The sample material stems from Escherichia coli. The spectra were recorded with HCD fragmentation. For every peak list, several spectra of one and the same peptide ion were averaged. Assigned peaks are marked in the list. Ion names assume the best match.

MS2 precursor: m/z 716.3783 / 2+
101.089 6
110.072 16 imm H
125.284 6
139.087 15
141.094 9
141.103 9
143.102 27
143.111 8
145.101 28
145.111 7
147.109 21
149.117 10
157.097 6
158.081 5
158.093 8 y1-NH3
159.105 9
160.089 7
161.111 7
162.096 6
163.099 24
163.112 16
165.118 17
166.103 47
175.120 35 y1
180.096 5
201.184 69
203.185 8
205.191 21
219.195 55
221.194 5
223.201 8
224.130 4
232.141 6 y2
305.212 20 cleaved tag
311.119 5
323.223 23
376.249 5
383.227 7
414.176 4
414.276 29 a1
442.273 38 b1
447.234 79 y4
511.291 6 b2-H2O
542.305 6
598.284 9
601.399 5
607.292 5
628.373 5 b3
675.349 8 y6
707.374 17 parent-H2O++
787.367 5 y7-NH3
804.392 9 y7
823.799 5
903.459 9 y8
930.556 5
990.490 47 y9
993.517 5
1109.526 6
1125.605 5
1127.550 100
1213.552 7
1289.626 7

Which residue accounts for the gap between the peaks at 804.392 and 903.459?
The gap amounts to 99.067; the matching residue is valine (V) at residue mass 99.068.

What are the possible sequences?
[+304.2054]-HSVELDSQGR [almost certain, 99%]